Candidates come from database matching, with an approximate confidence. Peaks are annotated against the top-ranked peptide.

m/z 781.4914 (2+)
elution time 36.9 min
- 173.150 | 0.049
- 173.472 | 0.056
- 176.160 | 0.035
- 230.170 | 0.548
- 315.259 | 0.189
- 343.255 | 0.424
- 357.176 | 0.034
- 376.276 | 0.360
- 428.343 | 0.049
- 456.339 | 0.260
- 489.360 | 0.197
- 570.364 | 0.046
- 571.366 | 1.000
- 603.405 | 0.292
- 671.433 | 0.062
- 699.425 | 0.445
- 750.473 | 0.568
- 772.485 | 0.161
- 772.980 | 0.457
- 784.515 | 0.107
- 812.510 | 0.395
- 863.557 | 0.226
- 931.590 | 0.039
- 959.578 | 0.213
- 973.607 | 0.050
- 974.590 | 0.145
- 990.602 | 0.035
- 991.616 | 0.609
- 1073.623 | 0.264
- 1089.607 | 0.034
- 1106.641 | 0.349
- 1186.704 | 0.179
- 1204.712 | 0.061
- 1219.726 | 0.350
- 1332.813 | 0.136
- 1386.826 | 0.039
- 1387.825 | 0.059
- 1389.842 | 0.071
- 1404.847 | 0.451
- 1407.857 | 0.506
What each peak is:
ion	m/z
y1 +K(tmt)	376.276
y2 +L	489.360
y3 +N	603.405
y4 +F	750.473
y5 +I	863.557
y6 +Q	991.616
y7 +D	1106.641
y8 +L	1219.726
b1 +(tmt)-L	343.255
b2 +L	456.339
b3 +D	571.366
b4 +Q	699.425
b5 +I	812.510
b6 +F	959.578
b7 +N	1073.623
b8 +L	1186.704
y6-17	974.590
y7-17	1089.607
a1	315.259
a2	428.343
a4	671.433
a5	784.515
parent-18^2	772.485
parent-17^2	772.980
int(LDQ)	357.176
cleaved tag	230.170
Suggested sequence: (tmt)-LLDQIFNLK(tmt)
Estimated confidence: very strong
Modifications: a TMT 6/10/11-plex tag on the N-terminus and a TMT 6/10/11-plex tag on K9
Molecular formula: C68[13C]8H126N14[15N]2O18
Calculated mass: 1560.9645 Da
Mass error: +2.4 ppm
Explained intensity: 83%
Bond coverage: 8 of 8
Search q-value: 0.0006
Order taken from the database: none

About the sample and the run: The biological material was derived from Chlamydomonas reinhardtii. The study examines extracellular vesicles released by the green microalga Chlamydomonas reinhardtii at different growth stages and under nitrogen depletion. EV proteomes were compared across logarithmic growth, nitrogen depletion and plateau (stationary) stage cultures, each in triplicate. The sample: material: extracellular vesicles from culture medium. Enzyme used for proteolysis: trypsin. Acquired on Orbitrap Fusion with HCD.